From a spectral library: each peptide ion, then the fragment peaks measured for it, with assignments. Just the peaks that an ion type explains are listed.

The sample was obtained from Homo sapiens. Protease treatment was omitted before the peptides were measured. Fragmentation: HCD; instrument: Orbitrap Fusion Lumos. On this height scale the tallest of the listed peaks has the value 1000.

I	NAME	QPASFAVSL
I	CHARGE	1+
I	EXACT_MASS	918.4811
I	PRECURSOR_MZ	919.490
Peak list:
> 120.081 68 [imm(F)]
> 131.082 93 [internal AS-CO]
> 141.066 51 [internal AS-H2O]
> 159.076 39 [internal AS]
> 169.097 43 [internal PA]
> 187.108 38 [internal VS]
> 198.124 37 [a2]
> 207.113 34 [internal SF-CO]
> 219.114 58 [internal FA]
> 219.134 76 [y2]
> 226.118 76 [b2]
> 235.108 57 [internal SF]
> 238.119 34 [internal PAS-H2O]
> 256.129 73 [internal PAS]
> 288.134 147 [internal ASF-H2O]
> 297.155 136 [b3]
> 306.145 186 [internal ASF]
> 366.177 150 [b4-H2O]
> 367.161 360 [b4-NH3]
> 377.182 113 [internal ASFA]
> 384.187 50 [b4]
> 403.198 48 [internal PASF]
> 405.214 43 [internal SFAV]
> 474.235 162 [internal PASFA]
> 513.246 229 [b5-H2O]
> 514.230 450 [b5-NH3]
> 531.255 70 [b5]
> 573.304 85 [internal PASFAV]
> 574.299 30 [a6]
> 584.283 427 [b6-H2O]
> 585.267 461 [b6-NH3]
> 602.294 176 [b6]
> 683.351 269 [b7-H2O]
> 701.362 90 [b7]
> 770.383 92 [b8-H2O]
> 788.393 121 [b8]
> 901.478 1000 [precursor-H2O]
How sure: 0.99

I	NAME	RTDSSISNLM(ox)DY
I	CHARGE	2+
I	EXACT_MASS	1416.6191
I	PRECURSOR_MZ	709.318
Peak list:
> 136.076 316 [imm(Y)]
> 182.081 215 [y1]
> 261.126 123 [internal LM(ox)]
> 263.070 369 [internal M(ox)D]
> 297.108 222 [y2]
> 315.167 106 [internal ISN]
> 376.154 114 [internal LM(ox)D]
> 422.203 122 [b8-H2O++]
> 422.695 81 [b8-NH3++]
> 444.144 331 [y3]
> 487.750 102 [b9++]
> 547.249 247 [b5]
> 632.338 289 [a6]
> 660.334 359 [b6]
> 677.316 434 [precursor-CH4SO++]
> 729.357 102 [b7-H2O]
> 747.362 351 [b7]
> 833.414 126 [a8]
> 844.381 98 [b8-NH3]
> 861.406 1000 [b8]
> 946.496 517 [a9]
> 956.486 89 [b9-H2O]
> 974.489 775 [b9]
> 1121.529 317 [b10]
> 1172.548 116 [b11-CH4SO]
> 1236.555 145 [b11]
How sure: 0.99

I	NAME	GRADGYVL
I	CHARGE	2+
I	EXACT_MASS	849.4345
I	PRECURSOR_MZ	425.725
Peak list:
> 132.102 328 [y1]
> 136.076 93 [imm(Y)]
> 197.104 24 [b2-NH3]
> 214.130 16 [b2]
> 231.171 71 [y2]
> 400.194 142 [b4]
> 457.215 156 [b5]
> 592.284 554 [a6]
> 603.253 27 [b6-NH3]
> 620.279 1000 [b6]
> 691.352 617 [a7]
> 719.348 276 [b7]
How sure: 0.99

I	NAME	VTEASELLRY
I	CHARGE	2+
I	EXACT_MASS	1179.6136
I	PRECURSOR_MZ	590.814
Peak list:
> 136.076 687 [imm(Y)]
> 173.128 361 [a2]
> 182.081 225 [y1]
> 183.113 282 [b2-H2O]
> 201.123 322 [b2]
> 203.102 89 [internal TE-CO]
> 231.097 157 [internal TE]
> 302.134 89 [internal TEA]
> 312.155 219 [b3-H2O]
> 338.182 123 [y2]
> 451.266 86 [y3]
> 564.351 214 [y4]
> 693.395 170 [y5]
> 780.426 636 [y6]
> 851.462 731 [y7]
> 962.493 98 [y8-H2O]
> 980.502 1000 [y8]
> 1081.553 327 [y9]
How sure: 0.99